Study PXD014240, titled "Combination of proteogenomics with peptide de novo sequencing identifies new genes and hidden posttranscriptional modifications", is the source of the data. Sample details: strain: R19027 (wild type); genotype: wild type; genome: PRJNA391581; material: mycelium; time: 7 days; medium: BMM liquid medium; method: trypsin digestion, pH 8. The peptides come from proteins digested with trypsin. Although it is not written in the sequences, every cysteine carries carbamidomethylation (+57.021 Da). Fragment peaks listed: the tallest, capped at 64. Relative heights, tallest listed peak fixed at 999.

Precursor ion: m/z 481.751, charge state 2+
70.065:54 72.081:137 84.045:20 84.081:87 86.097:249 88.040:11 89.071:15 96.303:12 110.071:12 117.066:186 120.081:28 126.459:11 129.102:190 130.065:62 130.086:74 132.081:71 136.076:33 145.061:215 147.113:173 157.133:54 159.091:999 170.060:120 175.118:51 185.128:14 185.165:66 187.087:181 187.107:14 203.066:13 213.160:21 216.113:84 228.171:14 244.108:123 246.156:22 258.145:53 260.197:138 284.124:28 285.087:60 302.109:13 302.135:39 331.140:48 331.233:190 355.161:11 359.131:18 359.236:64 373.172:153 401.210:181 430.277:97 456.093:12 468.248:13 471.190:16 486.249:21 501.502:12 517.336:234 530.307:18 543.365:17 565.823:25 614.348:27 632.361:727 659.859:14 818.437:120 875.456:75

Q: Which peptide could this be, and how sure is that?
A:
#1 SGWDSVALK [near certain, 99%]

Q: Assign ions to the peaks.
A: [(72.081, "immonium V"), (84.081, "immonium K-NH3"), (86.097, "immonium L/I"), (88.040, "immonium D"), (117.066, "a2"), (129.102, "y1-H2O"), (130.086, "y1-NH3"), (145.061, "b2"), (147.113, "y1"), (157.133, "AL-CO internal"), (159.091, "immonium W"), (185.128, "AL internal"), (187.107, "SV internal"), (203.066, "DS internal"), (216.113, "GW-CO internal"), (244.108, "GW internal"), (258.145, "SVA internal"), (260.197, "y2"), (284.124, "DSV-H2O internal"), (302.135, "DSV internal"), (331.140, "b3"), (331.233, "y3"), (373.172, "DSVA internal"), (401.210, "y7-NH3^2"), (517.336, "y5"), (614.348, "y6-H2O"), (632.361, "y6"), (818.437, "y7"), (875.456, "y8")]